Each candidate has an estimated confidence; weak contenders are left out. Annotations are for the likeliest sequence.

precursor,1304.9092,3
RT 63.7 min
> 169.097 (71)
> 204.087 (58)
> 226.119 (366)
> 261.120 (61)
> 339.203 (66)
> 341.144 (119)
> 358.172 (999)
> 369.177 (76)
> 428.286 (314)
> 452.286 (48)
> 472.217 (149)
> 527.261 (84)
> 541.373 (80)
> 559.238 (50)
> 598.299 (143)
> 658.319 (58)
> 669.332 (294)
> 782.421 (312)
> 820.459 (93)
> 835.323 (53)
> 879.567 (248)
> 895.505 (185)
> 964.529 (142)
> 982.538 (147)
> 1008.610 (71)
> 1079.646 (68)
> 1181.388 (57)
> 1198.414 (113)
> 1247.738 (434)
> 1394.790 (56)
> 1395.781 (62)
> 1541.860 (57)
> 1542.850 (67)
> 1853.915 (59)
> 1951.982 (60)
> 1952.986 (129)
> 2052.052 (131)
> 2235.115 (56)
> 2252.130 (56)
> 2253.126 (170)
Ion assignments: 428.286 (y4), 541.373 (y5 +L), 879.567 (y8 +PLQ), 1008.610 (y9 +E), 1079.646 (y10 +A), 1247.738 (y12 +PA), 1198.414 (b9), 1181.388 (b9-17), 339.203 (internal PLQ), 369.177 (internal PAAE), 452.286 (internal PLQL)
Ranking:
1. FEEC[Carbamidomethyl]C[Carbamidomethyl]QENTPM[Oxidation]NIFMC[Carbamidomethyl]TYFM[Oxidation]PAAEPLQLPAIK - 70%
2. FEEC[Carbamidomethyl]C[Carbamidomethyl]QENTPMNIFM[Oxidation]C[Carbamidomethyl]TYFM[Oxidation]PAAEPLQLPAIK - 20%
Localization is not certain.
Protein match: Vitamin D-binding protein (Gc, P21614)
Protein positions: 296-327
Protein's organism: Mus musculus

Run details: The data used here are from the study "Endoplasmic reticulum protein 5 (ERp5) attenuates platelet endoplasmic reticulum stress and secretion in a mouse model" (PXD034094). Species: Mus musculus. The study asks how loss of the intracellular protein disulphide isomerase ERp5 (Pdia6) affects platelet ER stress and secretion, using mice with a platelet-specific ERp5 knockout (Pf4Cre+/ERp5fl/fl) and wild-type controls. Platelet lysates and thrombin-activated releasates were profiled by label-free proteomics. Conditions of this sample: genotype: wild type; material: platelet releasate; treatment: thrombin 0.5 U/ml; time: 5 min; sex: male. The protein sample was treated with trypsin for digestion. Fragment spectra were generated by HCD and measured on Q Exactive HF.